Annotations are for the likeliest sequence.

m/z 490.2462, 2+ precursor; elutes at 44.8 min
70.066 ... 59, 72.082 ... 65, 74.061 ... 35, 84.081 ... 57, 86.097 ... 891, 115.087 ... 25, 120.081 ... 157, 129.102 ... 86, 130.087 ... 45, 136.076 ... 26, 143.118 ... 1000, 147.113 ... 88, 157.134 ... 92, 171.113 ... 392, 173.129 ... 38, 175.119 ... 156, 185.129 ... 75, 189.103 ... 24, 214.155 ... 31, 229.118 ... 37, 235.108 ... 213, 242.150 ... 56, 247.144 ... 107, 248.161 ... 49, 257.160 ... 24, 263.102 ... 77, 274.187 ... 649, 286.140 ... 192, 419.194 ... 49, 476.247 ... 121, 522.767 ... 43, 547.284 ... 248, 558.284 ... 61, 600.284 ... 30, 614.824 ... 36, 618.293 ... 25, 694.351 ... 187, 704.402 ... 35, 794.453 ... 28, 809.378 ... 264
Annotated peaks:
175.119	y1 +R
274.187	y2 +V
476.247	y4 +SD
547.284	y5 +A
694.351	y6 +F
809.378	y7 +D
171.113	b2 +GL
286.140	b3 +D
257.160	y2-NH3
143.118	a2
229.118	int LD
235.108	int DF-CO
263.102	int DF
72.082	Imm-V
86.097	Imm-L/I
120.081	Imm-F
Top hit: GLDFASDVR
P(correct): 0.99
Modifications: none | Calculated mass: 978.4771 Da | Explained intensity: 80% | Source protein: Oxidoreductase, zinc-binding dehydrogenase family (MXAN_4266, Q1D4I2) | Protein positions: 220-228 | Precursor neutral mass: 978.478 Da | Order not shown by the fragments: G1-L2, S6-D7

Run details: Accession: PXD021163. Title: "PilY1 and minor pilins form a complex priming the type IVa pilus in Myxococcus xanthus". Sampled organism(s): Myxococcus xanthus DK 1622. Experimental condition: strain: DK1622 derivative. Proteolytic enzyme: trypsin. Acquisition instrument: Q Exactive.